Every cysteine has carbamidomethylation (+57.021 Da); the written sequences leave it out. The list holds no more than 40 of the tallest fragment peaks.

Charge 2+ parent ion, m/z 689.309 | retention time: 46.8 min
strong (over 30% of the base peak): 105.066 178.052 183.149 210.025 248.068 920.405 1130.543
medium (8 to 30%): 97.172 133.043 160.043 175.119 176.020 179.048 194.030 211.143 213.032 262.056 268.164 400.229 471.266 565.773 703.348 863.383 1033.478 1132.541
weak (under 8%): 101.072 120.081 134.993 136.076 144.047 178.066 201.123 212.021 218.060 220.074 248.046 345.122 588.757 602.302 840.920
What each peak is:
m/z 175.12: y1 +R
m/z 400.23: y4 +PGA
m/z 471.27: y5 +A
m/z 602.30: y6 +M
m/z 703.35: y7 +T
m/z 863.38: y8 +C
m/z 920.41: y9 +G
m/z 1033.48: y10 +L
m/z 1130.54: y11 +P
m/z 565.77: y11^2
m/z 248.07: b2 +SC
m/z 345.12: b3 +P
m/z 220.07: a2
m/z 183.15: int. PL-CO
m/z 211.14: int. PL
m/z 218.06: int. GC
m/z 268.16: int. PLG
m/z 133.04: imm(C(cam))
What it could be:
- SCPLGCTMAPGAR 99%
Mods: only the fixed ones
Formula: C54H92N18O18S3
Matched intensity: 53%
Peptide ends: one end was not made by the enzyme
Order taken from the database: S1-C2, P10-A12

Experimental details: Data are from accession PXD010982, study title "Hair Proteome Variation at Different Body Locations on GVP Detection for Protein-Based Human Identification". Origin (species): Homo sapiens. Single hairs solubilised by ultrasonication in DTT/ammonium bicarbonate/sodium dodecanoate, alkylated, detergent removed by ethyl acetate extraction, spin-filter concentrated, trypsin digested; nano-LC C18 107-min gradient, Q Exactive Plus, positive mode, data-dependent top-10 HCD. The peptides come from proteins digested with trypsin. The data were collected using HCD fragmentation.